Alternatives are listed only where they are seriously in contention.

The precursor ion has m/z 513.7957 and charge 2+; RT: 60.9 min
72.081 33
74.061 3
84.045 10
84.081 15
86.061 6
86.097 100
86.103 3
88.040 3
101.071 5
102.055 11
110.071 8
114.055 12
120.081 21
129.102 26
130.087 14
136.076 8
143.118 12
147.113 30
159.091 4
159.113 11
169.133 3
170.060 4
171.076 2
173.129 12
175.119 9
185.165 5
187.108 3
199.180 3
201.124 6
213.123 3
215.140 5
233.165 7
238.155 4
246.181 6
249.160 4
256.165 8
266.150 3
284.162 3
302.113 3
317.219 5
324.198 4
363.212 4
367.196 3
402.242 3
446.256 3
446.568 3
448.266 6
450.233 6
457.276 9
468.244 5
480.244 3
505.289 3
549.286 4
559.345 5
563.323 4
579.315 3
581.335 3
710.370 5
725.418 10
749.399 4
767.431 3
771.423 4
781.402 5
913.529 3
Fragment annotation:
147.11 → y1 +K
246.18 → y2 +V
317.22 → y3 +A
446.26 → y4 +E
559.35 → y5 +I
367.20 → b4
468.24 → b5 +T
581.34 → b6 +I
710.37 → b7 +E
781.40 → b8 +A
129.10 → y1-H2O
130.09 → y1-NH3
450.23 → b5-H2O
563.32 → b6-H2O
505.29 → p-NH3++
215.14 → internal TI
72.08 → V immonium
74.06 → T immonium
84.05 → E-H2O immonium
84.08 → K-NH3 immonium
86.10 → L/I immonium
102.06 → E immonium
Best candidate: [Formyl]-AGIPTIEAVK (prob. 55%); or AGIPT[Formyl]IEAVK (prob. 5%)
Too few site-determining ions to place the modification firmly.

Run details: Organism of origin: Bos taurus. Recorded for this sample: strain: German Holstein; material: kidney cortex and medulla; medium: total mixed ration, 15% crude protein. Peptides were produced with trypsin as the protease. Spectra from Q Exactive HF.